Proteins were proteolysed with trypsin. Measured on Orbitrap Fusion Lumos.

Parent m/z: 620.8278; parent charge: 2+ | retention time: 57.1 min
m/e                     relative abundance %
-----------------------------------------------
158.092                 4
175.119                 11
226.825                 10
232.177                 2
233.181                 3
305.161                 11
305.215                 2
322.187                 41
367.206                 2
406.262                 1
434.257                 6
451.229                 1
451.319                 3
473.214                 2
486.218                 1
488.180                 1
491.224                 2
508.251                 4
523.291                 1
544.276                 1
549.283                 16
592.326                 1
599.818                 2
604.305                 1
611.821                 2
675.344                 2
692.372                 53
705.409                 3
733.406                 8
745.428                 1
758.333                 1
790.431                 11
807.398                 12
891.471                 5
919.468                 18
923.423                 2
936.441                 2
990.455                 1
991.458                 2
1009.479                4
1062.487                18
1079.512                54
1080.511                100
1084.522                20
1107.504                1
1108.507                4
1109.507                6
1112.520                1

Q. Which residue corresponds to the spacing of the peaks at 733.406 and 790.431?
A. The separation is 57.025, consistent with glycine (G) at residue mass 57.021.

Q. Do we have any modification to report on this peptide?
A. Yes, this peptide has a TMTpro tag on the N-terminus.

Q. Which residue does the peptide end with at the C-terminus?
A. R, arginine.

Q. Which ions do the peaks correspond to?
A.
158.09	y1-NH3
175.12	y1
305.16	y2-NH3
305.22	tag ion
322.19	y2
406.26	a1
434.26	b1
451.23	y3
491.22	y4-NH3
508.25	y4
549.28	b2
592.33	a3
604.31	y5-NH3
611.82	precursor-H2O++
675.34	y6-NH3
692.37	y6
705.41	a4
733.41	b4
790.43	b5
807.40	y7
891.47	a6
919.47	b6

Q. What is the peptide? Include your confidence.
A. (tmtpro)-EDALGEFR
Est. probability: 0.99

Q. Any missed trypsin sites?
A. Missed sites: 0.

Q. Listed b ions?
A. b1, b2, b4, b5 and b6.

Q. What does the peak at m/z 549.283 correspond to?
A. The ion b2 accounts for m/z 549.283: the first 2 residues (ED), charge 1+.